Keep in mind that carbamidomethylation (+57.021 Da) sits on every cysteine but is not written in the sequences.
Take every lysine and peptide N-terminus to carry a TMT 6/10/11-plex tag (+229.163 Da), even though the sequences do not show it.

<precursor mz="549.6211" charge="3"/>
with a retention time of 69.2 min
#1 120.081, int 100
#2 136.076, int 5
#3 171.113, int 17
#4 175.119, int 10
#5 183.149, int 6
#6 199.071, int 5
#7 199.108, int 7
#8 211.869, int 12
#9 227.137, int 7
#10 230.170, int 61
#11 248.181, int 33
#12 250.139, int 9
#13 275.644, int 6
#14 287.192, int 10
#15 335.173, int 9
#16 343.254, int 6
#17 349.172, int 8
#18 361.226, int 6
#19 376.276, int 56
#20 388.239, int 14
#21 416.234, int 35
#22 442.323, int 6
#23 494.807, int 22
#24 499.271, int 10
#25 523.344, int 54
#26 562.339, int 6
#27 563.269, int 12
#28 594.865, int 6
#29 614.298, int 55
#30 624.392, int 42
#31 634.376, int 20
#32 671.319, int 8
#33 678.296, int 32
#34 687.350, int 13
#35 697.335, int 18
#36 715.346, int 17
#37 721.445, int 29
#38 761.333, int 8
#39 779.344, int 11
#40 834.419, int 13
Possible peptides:
* GEM[Oxidation]DTFPTFK [99%]
Molecular formula: C69[13C]8H117N13[15N]2O22S | Monoisotopic mass: 1645.8427 Da | Share of listed intensity explained: 72% | Cleavages seen: 9 of 9 | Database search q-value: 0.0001 | From protein: ATP synthase peripheral stalk subunit F6, mitochondrial (Atp5pf, P97450) | Residues: 85-94 | Organism: Mus musculus | Measured neutral mass: 1645.841 Da | Order taken from the database: none
Peak annotations: 120.081 = imm F, 171.113 = internal PT-CO, 199.108 = internal PT, 230.170 = cleaved tag, 287.192 = b1, 361.226 = y4^2, 376.276 = y1, 388.239 = a2, 416.234 = b2, 499.271 = b3-CH4SO, 523.344 = y2, 563.269 = b3, 614.298 = b4-CH4SO, 624.392 = y3, 678.296 = b4, 715.346 = b5-CH4SO, 721.445 = y4, 761.333 = b5-H2O, 779.344 = b5

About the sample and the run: The sample under study is from Mus musculus. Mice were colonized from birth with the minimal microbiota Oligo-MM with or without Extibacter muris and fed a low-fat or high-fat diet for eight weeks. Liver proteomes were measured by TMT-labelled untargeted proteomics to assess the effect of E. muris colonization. Conditions of this sample: material: liver. For digestion, trypsin was used. Analysis was carried out on Q Exactive HF.